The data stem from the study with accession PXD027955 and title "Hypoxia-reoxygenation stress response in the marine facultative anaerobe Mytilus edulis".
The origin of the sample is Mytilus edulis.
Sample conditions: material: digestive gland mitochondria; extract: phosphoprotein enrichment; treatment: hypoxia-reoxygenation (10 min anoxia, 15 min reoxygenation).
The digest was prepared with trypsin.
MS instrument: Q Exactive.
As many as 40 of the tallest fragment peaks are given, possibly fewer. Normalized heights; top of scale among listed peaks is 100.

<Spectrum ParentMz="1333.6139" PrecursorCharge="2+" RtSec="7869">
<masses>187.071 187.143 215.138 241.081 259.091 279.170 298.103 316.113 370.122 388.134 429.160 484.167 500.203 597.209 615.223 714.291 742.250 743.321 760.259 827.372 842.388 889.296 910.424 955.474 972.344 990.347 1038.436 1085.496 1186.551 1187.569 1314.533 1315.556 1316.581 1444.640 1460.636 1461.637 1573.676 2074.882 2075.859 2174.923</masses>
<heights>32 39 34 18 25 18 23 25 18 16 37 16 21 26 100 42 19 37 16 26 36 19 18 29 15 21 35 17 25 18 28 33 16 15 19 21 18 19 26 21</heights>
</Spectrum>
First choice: GEGEEEEETTQLKPSEDADVITLF
Estimated confidence: 90%
Next best: nothing close
Molecular formula: C113H176N26O48
Explained intensity: 45%
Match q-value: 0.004
Protein's organism: Mytilus edulis
Neutral mass: 2665.213 Da
Specificity: one end was not made by the enzyme
Peaks accounted for:
- 187.071: b2
- 279.170: y2
- 298.103: int EGE-H2O
- 316.113: int EGE
- 370.122: int EEE-H2O
- 388.134: int EEE
- 429.160: int PSED
- 484.167: b5-H2O
- 615.223: int PSEDAD
- 742.250: b7-H2O
- 760.259: b7
- 889.296: b8
- 972.344: b9-H2O
- 990.347: b9
- 1314.533: b12-H2O
- 1460.636: b13
- 1461.637: b13 iso1
- 2074.882: b19